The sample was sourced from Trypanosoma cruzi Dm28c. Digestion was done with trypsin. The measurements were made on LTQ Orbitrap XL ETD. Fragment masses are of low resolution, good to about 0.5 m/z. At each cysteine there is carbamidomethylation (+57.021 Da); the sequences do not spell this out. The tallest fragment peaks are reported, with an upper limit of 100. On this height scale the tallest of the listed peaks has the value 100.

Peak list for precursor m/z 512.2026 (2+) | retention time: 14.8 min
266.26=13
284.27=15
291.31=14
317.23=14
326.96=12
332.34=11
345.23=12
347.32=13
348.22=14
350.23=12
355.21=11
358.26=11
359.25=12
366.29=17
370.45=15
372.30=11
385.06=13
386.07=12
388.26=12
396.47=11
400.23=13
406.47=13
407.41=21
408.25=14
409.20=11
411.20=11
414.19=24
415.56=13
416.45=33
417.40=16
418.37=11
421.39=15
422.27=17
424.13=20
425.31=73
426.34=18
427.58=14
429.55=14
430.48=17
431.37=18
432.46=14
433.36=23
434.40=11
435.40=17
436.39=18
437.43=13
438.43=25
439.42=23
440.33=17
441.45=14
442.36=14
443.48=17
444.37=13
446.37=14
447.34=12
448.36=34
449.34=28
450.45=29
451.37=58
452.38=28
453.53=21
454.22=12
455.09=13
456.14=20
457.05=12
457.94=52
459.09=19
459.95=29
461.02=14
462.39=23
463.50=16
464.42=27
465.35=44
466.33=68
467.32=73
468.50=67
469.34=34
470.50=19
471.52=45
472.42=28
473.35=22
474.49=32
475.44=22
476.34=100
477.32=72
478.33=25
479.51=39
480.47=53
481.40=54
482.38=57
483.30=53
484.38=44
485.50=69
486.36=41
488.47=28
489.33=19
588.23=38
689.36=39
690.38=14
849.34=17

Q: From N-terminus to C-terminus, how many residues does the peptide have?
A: 9 residues long.

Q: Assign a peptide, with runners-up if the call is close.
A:
#1 SSCTHCSGK 99%

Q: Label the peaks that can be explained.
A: 425.31 [y7++], 451.37 [y4], 689.36 [y6], 588.23 [y5], 849.34 [y7], 690.38 [y6 isotope], 291.31 [y3]

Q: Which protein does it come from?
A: Chaperone DNAJ protein (TCDM_05671, V5AY81), residues 289 to 297.

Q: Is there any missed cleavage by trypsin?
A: Count: 0.

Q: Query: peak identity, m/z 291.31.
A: Identity of m/z 291.31: y3 - the last 3 residues (SGK), charge 1+.